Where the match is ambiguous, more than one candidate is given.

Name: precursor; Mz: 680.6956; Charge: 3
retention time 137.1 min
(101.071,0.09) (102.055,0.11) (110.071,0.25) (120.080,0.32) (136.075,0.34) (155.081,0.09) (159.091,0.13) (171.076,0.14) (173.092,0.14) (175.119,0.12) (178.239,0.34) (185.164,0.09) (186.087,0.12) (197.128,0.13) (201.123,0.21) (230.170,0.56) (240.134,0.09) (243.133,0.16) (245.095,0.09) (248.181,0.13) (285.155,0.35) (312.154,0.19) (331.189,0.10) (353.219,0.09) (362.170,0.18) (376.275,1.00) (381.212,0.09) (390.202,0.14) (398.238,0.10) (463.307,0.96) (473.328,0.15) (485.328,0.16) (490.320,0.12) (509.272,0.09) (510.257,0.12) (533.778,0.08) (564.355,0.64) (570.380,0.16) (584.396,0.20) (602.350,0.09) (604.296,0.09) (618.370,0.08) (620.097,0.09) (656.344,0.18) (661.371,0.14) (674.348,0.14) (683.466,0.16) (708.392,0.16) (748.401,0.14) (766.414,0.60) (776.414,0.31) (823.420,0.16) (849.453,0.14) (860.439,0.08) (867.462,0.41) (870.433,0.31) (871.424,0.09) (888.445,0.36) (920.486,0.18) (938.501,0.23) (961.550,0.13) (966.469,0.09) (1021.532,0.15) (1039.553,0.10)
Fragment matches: [(101.071, "a1"), (102.055, "imm. E"), (120.080, "imm. F"), (155.081, "internal-TA-H2O"), (173.092, "internal-TA"), (186.087, "b2"), (230.170, "cleaved tag"), (243.133, "internal-LE"), (285.155, "b3"), (331.189, "y4-H2O 2+"), (362.170, "internal-FVD"), (376.275, "y1"), (381.212, "b4-NH3"), (390.202, "internal-LEF"), (398.238, "b4"), (463.307, "y2"), (509.272, "b5-H2O"), (510.257, "b5-NH3"), (564.355, "y3"), (656.344, "b6-H2O"), (661.371, "y4-H2O"), (674.348, "b6"), (748.401, "y5-H2O"), (766.414, "y5"), (849.453, "y6-H2O"), (867.462, "y6"), (870.433, "b8-H2O"), (871.424, "b8-NH3"), (888.445, "b8"), (920.486, "y7-H2O"), (938.501, "y7"), (1021.532, "y8-H2O"), (1039.553, "y8")]
Assignment: QGVLEFVDITATSDTSK(tmt) (prob. 0.99)
Modified residues: a TMT 6/10/11-plex tag on K17 | Chemical formula: C86[13C]4H147N20[15N]O32 | Calculated monoisotopic mass: 2039.0626 Da | Matched intensity: 65% | From protein: Glutaredoxin-1 (GLRX, A0ABI7WSP4) | Taxon: Felis catus

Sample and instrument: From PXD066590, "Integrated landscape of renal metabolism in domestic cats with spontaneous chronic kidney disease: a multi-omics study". Origin (species): Felis catus. The sample: material: kidney cortex. Digestion protease: trypsin. What were the spectra measured on? Orbitrap Fusion Lumos.